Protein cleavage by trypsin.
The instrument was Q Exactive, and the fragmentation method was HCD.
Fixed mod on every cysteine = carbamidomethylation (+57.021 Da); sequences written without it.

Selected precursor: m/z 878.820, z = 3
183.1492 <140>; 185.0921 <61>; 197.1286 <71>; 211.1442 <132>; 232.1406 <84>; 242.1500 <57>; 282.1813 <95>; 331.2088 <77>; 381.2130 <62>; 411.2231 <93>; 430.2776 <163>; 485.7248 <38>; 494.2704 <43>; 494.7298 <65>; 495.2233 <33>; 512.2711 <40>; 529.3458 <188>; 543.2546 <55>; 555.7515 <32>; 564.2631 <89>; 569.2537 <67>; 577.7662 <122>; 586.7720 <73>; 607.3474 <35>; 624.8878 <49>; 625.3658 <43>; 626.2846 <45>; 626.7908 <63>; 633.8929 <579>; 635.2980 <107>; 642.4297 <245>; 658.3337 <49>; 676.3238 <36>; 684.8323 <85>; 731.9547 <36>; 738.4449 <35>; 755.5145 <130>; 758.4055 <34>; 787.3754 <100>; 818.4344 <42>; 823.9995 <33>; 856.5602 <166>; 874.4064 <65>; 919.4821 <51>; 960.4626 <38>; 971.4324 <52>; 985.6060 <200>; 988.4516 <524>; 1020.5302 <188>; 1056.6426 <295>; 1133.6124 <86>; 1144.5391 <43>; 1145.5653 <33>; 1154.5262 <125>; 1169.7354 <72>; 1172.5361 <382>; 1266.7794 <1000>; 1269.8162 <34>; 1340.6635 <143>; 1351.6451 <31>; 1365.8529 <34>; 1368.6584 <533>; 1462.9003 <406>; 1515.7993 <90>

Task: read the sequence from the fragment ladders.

The precursor at m/z 878.820, charge 3+, has a neutral mass of 2633.438 Da.

The y series is read from the C-terminus and starts from water plus a proton (19.018):
y2 232.1406: +213.1228 = possibly G + R, or N + V
y3 331.2088: +99.0682 = V
y4 430.2776: +99.0688 = V
y5 529.3458: +99.0682 = V
y6 642.4297: +113.0839 = L/I
y7 755.5145: +113.0848 = L/I
y8 856.5602: +101.0457 = T
y9 985.6060: +129.0458 = E
y10 1056.6426: +71.0366 = A
y11 1169.7354: +113.0928 = L/I
y12 1266.7794: +97.0440 = P
y13 1365.8529: +99.0735 = V
y14 1462.9003: +97.0474 = P
Beyond the last y ion, up to the whole peptide (MH+): 1171.55 = a gap, left open

For the b series, read from the N-terminus and start from a proton (1.007):
b ion 658.3337: +657.3264 = a gap, left open
b ion 787.3754: +129.0417 = E
b ion 874.4064: +87.0310 = S
b ion 988.4516: +114.0452 = N
b ion 1172.5361: +184.0845 = possibly P + S
b ion 1368.6584: +196.1223 = possibly P + V

Result: {657.3264}ESN{184.0845}PVPLAETLLVVV{213.1228}, incomplete where a mass is shown. Each L may be isoleucine.

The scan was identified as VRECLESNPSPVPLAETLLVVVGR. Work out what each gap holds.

- VREC(cam)L: calculated 657.327, observed 657.3264
- PS: calculated 184.085, observed 184.0845
- GR: calculated 213.123, observed 213.1228
Its calculated mass is 2633.421 Da, and the precursor gives 2633.438.

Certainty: 0.99
Assignments: y12+ at 1266.78, y12++ at 633.89, b12+ at 1368.66, b8+ at 988.45, y14+ at 1462.90, b10+ at 1172.54, y10+ at 1056.64, y6+ at 642.43, y9+ at 985.61, y5+ at 529.35, y8+ at 856.56, y4+ at 430.28, a12+ at 1340.66, int PL-CO at 183.15, int PL at 211.14, y7+ at 755.51, b10-H2O+ at 1154.53, b10-H2O++ at 577.77, b11++ at 635.30, b6+ at 787.38, int PLA at 282.18, int PLAE at 411.22, b12++ at 684.83, y2+ at 232.14, y3+ at 331.21, b10++ at 586.77, y11+ at 1169.74, int PV at 197.13, b7+ at 874.41, b8++ at 494.73, b11-NH3++ at 626.79, int PSPV at 381.21, int PS at 185.09, b9++ at 543.25, b8-NH3+ at 971.43, y12-H2O++ at 624.89, b5+ at 658.33, a10+ at 1144.54, int PLAET at 512.27, a8+ at 960.46, b8-H2O++ at 485.72, b12-NH3++ at 676.32, y14++ at 731.95, int PVPLAE at 607.35, y13+ at 1365.85, y16++ at 824.00
Likely interfering peptide: LQGPDLITTWCLLAR, 2+, precursor 878.98. Ions: b2+ at 242.15, y6+ at 818.43, y7+ at 919.48, y8+ at 1020.53, y9+ at 1133.61, y13+ at 1515.80